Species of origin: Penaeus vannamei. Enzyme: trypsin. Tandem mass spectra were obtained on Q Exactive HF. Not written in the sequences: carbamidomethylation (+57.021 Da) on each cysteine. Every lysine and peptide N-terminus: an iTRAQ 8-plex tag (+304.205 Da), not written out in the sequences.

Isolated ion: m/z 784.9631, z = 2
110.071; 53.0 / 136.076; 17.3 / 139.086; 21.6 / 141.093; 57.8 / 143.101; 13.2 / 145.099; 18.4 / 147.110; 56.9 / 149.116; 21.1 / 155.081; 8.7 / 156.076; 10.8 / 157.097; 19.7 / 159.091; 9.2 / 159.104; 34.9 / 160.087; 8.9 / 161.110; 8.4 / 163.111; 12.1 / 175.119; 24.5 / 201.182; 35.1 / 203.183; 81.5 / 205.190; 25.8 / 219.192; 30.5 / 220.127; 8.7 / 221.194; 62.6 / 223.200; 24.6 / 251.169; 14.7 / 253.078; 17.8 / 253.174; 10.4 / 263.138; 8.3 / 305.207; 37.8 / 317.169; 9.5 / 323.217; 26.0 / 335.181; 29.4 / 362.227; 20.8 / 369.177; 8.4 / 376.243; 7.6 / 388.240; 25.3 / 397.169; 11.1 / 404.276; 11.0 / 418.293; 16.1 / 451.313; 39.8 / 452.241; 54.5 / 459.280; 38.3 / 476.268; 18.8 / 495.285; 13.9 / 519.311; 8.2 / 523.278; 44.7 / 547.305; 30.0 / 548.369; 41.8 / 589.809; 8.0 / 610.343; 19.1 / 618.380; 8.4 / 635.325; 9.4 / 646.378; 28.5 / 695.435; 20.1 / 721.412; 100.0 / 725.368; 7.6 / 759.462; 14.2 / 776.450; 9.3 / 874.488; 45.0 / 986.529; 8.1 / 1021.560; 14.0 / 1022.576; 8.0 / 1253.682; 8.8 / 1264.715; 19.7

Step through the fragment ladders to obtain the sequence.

Neutral mass 1567.912 Da (precursor m/z 784.9631, 2+).

y series | from C-terminus | start H2O + H+ (19.018):
y1 451.313: +432.295 = K(+304.21)
y2 548.369: +97.056 = P
y3 695.435: +147.066 = F
Remaining mass between the last y ion and MH+: 873.48 = an unread stretch

In the b series, reading runs from the N-terminus and begins at a proton (1.007):
b1 362.227: +361.220 = G with the terminal +304.21
b2 476.268: +114.041 = N
b3 547.305: +71.037 = A
b4 646.378: +99.073 = V
b5 759.462: +113.084 = L/I
b6 874.488: +115.026 = D
b7 1021.560: +147.072 = F
Last b -> MH+ - H2O (whole peptide): 529.35 = a gap, perhaps K(+304.21) + P

The match is GNAVLDFPK (calculated mass 1567.918 Da). Telling L from I takes more than these masses.

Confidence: confident
Fragment annotation: y1 (451.313) | y2 (548.369) | y3 (695.435) | b1 (362.227) | b2 (476.268) | b3 (547.305) | b4 (646.378) | b5 (759.462) | b6 (874.488) | b7 (1021.560) | a3 (519.311) | a4 (618.380) | parent-NH3^2+ (776.450)